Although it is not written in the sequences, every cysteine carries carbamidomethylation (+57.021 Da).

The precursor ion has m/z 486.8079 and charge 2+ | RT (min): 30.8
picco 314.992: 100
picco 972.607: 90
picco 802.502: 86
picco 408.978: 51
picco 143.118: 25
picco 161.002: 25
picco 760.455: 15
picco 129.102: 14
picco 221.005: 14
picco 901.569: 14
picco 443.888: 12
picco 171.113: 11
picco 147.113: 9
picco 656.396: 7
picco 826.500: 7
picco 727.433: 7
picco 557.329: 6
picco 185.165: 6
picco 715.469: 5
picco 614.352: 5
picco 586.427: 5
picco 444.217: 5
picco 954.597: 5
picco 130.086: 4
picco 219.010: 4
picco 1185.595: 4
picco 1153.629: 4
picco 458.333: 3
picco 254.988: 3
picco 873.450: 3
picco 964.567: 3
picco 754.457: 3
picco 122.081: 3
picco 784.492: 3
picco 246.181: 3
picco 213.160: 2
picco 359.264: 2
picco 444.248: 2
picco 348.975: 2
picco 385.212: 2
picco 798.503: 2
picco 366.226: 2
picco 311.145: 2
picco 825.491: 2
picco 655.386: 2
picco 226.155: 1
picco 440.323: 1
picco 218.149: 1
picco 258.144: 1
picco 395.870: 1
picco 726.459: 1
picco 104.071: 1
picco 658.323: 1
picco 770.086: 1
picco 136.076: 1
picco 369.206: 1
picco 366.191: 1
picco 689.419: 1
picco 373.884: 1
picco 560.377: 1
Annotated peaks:
ion	m/z
y1	147.113
y2	246.181
y3	359.264
y4	458.333
y5	586.427
y6	715.469
y7	802.502
y8	901.569
b2	171.113
b3	258.144
b6	614.352
b7	727.433
b8	826.500
y1-H2O	129.102
y1-NH3	130.086
y4-H2O	440.323
y7-H2O	784.492
a2	143.118
a8	798.503
p	972.607
int. VSEK	444.248
Rank 1: AVSEKVIVK (confidence 99%)
Modifications: none
Elemental formula: C44H81N11O13
Mass error: -0.3 ppm
Source protein: AT-rich interactive domain-containing protein 5B (ARID5B, Q14865)
Protein's organism: Homo sapiens
Observed mass: 971.601 Da

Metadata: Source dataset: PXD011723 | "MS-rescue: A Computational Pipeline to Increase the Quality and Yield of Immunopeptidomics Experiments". The analysed material came from Homo sapiens. Undigested sample; no protease applied. The mass spectrometer was Orbitrap Fusion Lumos.